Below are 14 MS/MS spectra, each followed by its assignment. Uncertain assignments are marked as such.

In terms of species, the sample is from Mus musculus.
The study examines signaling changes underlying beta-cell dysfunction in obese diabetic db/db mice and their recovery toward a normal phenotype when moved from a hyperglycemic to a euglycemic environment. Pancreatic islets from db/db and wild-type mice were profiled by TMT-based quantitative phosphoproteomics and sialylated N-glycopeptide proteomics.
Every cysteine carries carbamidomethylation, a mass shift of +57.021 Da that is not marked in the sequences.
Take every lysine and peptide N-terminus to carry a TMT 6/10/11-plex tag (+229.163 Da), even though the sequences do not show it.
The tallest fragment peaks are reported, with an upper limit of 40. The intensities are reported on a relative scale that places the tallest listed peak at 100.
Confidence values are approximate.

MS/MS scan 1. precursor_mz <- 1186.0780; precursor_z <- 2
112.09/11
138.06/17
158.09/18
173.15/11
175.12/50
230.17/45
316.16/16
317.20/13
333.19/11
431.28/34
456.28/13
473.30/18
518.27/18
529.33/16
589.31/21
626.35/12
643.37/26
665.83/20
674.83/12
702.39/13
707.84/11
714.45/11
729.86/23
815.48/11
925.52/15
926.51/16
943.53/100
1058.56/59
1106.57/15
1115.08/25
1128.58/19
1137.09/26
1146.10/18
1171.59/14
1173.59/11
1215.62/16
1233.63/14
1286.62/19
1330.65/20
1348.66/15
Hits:
  SRTS[Phospho]VQTEDDQLIAGQSAR [0.60]
  SRT[Phospho]SVQTEDDQLIAGQSAR [0.20]
  SRTSVQT[Phospho]EDDQLIAGQSAR [0.15]
Measured neutral mass: 2370.141 Da
Peak assignments for the leading candidate:
y9 943.53
y10 1058.56
y1 175.12
whole tag 230.17
b4-H3PO4 643.37
precursor-H3PO4^2 1137.09
b11-H3PO4^2 729.86
y6 589.31
b10-H3PO4 1330.65
b10-H3PO4^2 665.83
b2 473.30
y5 518.27
y1-NH3 158.09
b9-H3PO4 1215.62
y3-NH3 316.16
y9-NH3 926.51
y9-H2O 925.52
y7 702.39
b1 317.20
b2-NH3 456.28
y11 1173.59
y8 815.48
imm. R-NH3 112.09
y3 333.19

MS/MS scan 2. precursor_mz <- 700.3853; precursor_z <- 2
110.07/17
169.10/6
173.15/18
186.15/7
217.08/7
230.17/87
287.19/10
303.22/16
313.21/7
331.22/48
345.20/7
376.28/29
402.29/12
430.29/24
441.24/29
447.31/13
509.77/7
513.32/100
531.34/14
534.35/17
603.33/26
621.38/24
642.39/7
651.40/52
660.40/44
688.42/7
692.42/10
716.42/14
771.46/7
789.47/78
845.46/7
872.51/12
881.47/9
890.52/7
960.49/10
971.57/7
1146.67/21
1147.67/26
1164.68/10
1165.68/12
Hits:
  TVT[Phospho]PASSAK [0.99]
Modifications: phosphorylation on T3
Chemical formula: C52[13C]8H105N12[15N]2O21P
Monoisotopic mass: 1398.7525 Da
Backbone bonds with an ion: 8 of 8
Measured neutral mass: 1398.756 Da
Peak assignments:
b3-H3PO4 513.32
whole tag 230.17
y6 789.47
precursor-H3PO4^2 651.40
b1 331.22
y1 376.28
y4 621.38
b2 430.29
y3 534.35
a1 303.22
y2 447.31
y7-H3PO4 872.51
a2 402.29
y5 692.42
y6-H2O 771.46
y8-H3PO4 971.57
int. PA 169.10

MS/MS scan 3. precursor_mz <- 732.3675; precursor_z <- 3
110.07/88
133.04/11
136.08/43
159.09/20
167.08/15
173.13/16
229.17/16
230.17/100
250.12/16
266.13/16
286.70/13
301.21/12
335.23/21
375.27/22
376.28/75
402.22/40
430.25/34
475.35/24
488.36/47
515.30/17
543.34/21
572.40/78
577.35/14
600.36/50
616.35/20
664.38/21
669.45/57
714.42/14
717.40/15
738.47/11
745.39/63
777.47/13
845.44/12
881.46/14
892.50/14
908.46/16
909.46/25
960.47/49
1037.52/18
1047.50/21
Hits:
  AELGMNDSPSQS[Phospho]PPVK [0.90]
  AELGMNDSPS[Phospho]QSPPVK [0.05]
Modifications: phosphorylation on S12
Chemical formula: C85[13C]8H154N21[15N]2O33PS
Monoisotopic mass: 2194.0747 Da
Backbone bonds with an ion: 11 of 15
Measured neutral mass: 2194.081 Da
Peak assignments for the leading candidate:
whole tag 230.17
y3 572.40
y1 376.28
y4 669.45
b4 600.36
b7 960.47
b2 430.25
y2 475.35
b3 543.34
y4^2 335.23
b8 1047.50
y3^2 286.70
b6 845.44
b1 301.21
y5-H3PO4 738.47

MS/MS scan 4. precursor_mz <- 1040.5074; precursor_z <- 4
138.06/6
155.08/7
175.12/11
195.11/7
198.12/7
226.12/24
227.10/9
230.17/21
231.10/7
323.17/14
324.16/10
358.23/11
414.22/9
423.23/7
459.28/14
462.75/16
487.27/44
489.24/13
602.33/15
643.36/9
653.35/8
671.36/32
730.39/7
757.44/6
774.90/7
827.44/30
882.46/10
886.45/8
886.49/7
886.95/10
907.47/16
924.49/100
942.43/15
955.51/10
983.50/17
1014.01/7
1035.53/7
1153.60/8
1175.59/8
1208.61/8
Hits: no confident match
Measured neutral mass: 4158.000 Da

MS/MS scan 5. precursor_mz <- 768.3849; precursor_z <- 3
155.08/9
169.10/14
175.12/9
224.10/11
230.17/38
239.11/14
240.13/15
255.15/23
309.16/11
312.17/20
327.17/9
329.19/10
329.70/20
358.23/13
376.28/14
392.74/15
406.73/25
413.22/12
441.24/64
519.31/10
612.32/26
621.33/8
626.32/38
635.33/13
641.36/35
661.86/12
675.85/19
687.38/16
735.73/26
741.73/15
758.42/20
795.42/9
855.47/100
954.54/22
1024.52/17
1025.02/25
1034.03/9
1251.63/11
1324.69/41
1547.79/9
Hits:
  QGSRPGS[Phospho]PGSEVPAASVTGPR [0.99]
Modifications: phosphorylation on S7
Chemical formula: C90[13C]4H157N29[15N]O35P
Monoisotopic mass: 2302.1270 Da
Backbone bonds with an ion: 10 of 20
Measured neutral mass: 2302.133 Da
Peak assignments:
y9 855.47
b7-H3PO4^2 441.24
y14 1324.69
b11-H3PO4^2 626.32
whole tag 230.17
b4-NH3 641.36
precursor-H3PO4^3 735.73
b6^2 406.73
y2-NH3 255.15
y10 954.54
y3-NH3 312.17
b4^2 329.70
y8 758.42
b12-H3PO4^2 675.85
y7 687.38
int. PAA 240.13
int. PA 169.10
b1 358.23
y4-NH3 413.22
b11-H3PO4 1251.63
y3 329.19
int. PG 155.08
int. PAAS 327.17
y17-H3PO4 1547.79
y1 175.12

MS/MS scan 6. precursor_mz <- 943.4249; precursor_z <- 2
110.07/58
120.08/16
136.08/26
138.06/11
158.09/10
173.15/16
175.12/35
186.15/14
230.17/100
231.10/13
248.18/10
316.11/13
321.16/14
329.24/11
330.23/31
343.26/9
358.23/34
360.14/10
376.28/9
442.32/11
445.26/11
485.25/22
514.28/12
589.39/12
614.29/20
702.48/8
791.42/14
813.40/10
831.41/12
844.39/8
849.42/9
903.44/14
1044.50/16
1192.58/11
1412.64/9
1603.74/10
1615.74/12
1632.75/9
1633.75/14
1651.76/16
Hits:
  QSS[Phospho]TESITEEFYR [0.80]
  QSST[Phospho]ESITEEFYR [0.15]
Measured neutral mass: 1884.835 Da
Peak assignments for the leading candidate:
whole tag 230.17
y1 175.12
b1 358.23
a1 330.23
imm. Y 136.08
y3 485.25
y4 614.29
imm. F 120.08
y8 1044.50
y2-NH3 321.16
b6-H3PO4 831.41
b3-H3PO4 514.28
b2 445.26
int. TEE 360.14
y1-NH3 158.09
y6 844.39

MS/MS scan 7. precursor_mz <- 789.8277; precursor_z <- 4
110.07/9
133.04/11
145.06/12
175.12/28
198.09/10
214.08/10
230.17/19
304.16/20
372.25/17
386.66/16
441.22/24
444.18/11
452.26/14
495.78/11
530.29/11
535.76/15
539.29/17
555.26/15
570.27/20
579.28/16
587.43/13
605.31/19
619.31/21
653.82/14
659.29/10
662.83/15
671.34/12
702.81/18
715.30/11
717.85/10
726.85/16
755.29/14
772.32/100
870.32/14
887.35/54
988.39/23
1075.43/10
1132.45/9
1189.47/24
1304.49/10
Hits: no reliable match
Measured neutral mass: 3155.282 Da

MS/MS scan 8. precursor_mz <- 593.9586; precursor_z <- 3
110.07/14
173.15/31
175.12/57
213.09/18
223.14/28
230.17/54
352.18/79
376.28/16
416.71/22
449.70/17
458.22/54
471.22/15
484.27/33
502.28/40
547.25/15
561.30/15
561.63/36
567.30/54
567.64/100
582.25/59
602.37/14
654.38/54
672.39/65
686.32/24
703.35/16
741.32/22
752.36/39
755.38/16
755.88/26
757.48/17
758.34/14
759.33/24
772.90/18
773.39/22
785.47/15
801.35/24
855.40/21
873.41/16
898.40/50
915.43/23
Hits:
  S[Phospho]GQLGLPDEENRR [0.99]
Modifications: phosphorylation on S1
Chemical formula: C67[13C]4H120N22[15N]O28P
Monoisotopic mass: 1778.8515 Da
Backbone bonds with an ion: 6 of 12
Measured neutral mass: 1778.854 Da
Peak assignments:
y5^2 352.18
b3 582.25
y1 175.12
b5-H3PO4 654.38
whole tag 230.17
y7^2 458.22
y7-NH3 898.40
b5 752.36
b3-H3PO4 484.27
y3^2 223.14
y5-NH3 686.32
y6-NH3 801.35
y7 915.43
int. PDEENR 741.32
int. PD 213.09
y7-NH3^2 449.70
y5 703.35
precursor-H3PO4^3 561.30

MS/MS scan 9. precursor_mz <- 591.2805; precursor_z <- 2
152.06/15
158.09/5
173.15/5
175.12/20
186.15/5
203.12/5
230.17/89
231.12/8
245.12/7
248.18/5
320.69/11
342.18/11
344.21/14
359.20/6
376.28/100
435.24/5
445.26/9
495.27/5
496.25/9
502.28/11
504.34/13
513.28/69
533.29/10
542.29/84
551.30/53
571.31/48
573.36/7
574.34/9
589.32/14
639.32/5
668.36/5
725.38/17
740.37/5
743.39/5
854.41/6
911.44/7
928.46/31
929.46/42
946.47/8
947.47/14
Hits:
  NTGS[Phospho]PGPSR [0.99]
Modifications: phosphorylation on S4
Chemical formula: C42[13C]4H78N14[15N]O19P
Monoisotopic mass: 1180.5441 Da
Backbone bonds with an ion: 6 of 8
Measured neutral mass: 1180.546 Da
Peak assignments:
whole tag 230.17
precursor-H3PO4^2 542.29
y5 513.28
b4-H3PO4 571.31
y1 175.12
b6-H3PO4 725.38
b1 344.21
b3 502.28
y3-NH3 342.18
b2 445.26
y5-NH3 496.25
y2-NH3 245.12
y3 359.20
b5-H3PO4 668.36
y1-NH3 158.09
y7-H3PO4 639.32
y8-H3PO4 740.37
y5-H2O 495.27

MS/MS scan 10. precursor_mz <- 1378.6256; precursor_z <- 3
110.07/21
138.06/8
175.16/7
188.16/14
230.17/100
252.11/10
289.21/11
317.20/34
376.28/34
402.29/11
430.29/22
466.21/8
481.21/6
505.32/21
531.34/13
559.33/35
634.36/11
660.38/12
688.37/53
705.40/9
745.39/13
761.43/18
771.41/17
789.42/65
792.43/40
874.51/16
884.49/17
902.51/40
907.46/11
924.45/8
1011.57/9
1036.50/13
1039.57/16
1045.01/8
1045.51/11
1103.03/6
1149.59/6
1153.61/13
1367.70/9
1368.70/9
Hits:
  SLEETLHNVDLS[Phospho]S[Phospho]DDELPRDEEALEDSAEEK picked at isotope +1 [0.99]
Modifications: phosphorylation on S12 and phosphorylation on S13
Chemical formula: C160[13C]8H270N40[15N]2O74P2
Monoisotopic mass: 4131.8340 Da
Backbone bonds with an ion: 18 of 30
Measured neutral mass: 4132.855 Da (M+1 peak)
Peak assignments:
whole tag 230.17
b5 789.42
b4 688.37
b6 902.51
y5 792.43
b3 559.33
y1 376.28
b1 317.20
b2 430.29
imm. H 110.07
y2 505.32
a5 761.43
b6-H2O 884.49
b5-H2O 771.41
b7 1039.57
a6 874.51
y7 1036.50
a3 531.34
b8 1153.61
a4 660.38
y6 907.46
y16^2 iso1 1045.51
a2 402.29
a1 289.21
y3 634.36
int. HN 252.11
b10 iso1 1368.70
b10 1367.70
a7 1011.57
y4 705.40
int. HNVD 466.21
y16^2 1045.01
y8 1149.59

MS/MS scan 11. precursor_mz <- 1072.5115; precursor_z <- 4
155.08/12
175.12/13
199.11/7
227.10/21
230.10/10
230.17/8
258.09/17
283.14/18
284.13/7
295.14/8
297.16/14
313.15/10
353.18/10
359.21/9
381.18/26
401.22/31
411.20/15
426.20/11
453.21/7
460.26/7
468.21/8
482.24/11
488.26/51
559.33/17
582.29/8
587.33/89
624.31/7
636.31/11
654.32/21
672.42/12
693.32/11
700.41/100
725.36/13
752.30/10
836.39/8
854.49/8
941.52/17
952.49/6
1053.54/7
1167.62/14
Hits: unassigned
Measured neutral mass: 4286.017 Da

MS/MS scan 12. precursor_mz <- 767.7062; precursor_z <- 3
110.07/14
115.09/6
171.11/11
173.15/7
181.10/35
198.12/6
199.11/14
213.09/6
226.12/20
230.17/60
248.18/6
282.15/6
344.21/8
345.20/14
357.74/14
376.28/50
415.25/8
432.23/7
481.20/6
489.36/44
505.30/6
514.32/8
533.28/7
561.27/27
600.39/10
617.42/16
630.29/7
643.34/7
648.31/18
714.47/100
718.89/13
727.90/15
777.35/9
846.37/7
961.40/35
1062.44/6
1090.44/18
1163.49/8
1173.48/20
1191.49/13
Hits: not identified
Measured neutral mass: 2300.097 Da

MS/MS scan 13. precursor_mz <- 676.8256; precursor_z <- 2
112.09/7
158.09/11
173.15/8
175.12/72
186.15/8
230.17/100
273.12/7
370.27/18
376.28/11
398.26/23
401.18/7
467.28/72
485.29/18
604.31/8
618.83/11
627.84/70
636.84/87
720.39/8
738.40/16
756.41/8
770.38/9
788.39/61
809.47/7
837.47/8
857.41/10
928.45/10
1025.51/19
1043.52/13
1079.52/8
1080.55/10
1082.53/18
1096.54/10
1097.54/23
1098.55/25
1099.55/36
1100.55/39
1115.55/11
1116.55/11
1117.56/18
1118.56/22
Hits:
  PAS[Phospho]PSSVQDR [0.95]
Modifications: phosphorylation on S3
Chemical formula: C50[13C]4H91N15[15N]O22P
Monoisotopic mass: 1351.6336 Da
Backbone bonds with an ion: 4 of 9
Measured neutral mass: 1351.637 Da
Peak assignments:
whole tag 230.17
b3-H3PO4 467.28
y1 175.12
precursor-H3PO4^2 627.84
y7 788.39
b2 398.26
a2 370.27
b6-H3PO4 738.40
y1-NH3 158.09
y9-H3PO4 928.45
b9-H3PO4 1080.55
y8-H3PO4 857.41
y7-H2O 770.38
b7-H3PO4 837.47
y5 604.31
y3-NH3 401.18
y2-NH3 273.12
imm. R-NH3 112.09

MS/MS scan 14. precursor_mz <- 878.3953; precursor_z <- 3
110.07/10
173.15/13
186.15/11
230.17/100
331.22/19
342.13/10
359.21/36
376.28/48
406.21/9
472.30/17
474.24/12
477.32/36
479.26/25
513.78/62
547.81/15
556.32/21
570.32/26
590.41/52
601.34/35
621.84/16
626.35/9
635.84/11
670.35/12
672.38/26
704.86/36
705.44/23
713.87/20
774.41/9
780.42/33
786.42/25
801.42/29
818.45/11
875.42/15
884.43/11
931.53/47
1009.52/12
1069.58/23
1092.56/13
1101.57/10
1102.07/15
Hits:
  ELEAERS[Phospho]LMS[Phospho]S[Phospho]PEDLTK [0.99]
Modifications: phosphorylation on S7, phosphorylation on S10 and phosphorylation on S11
Chemical formula: C96[13C]8H178N23[15N]2O45P3S
Monoisotopic mass: 2632.1551 Da
Backbone bonds with an ion: 11 of 16
Measured neutral mass: 2632.164 Da
Peak assignments:
whole tag 230.17
b7-H3PO4^2 513.78
y3 590.41
y1 376.28
y6 931.53
y2 477.32
b1 359.21
b3 601.34
b5 801.42
b4 672.38
b8-H3PO4^2 570.32
b6^2 479.26
y4 705.44
a1 331.22
b2 472.30
b9-H3PO4^2 635.84
int. PED 342.13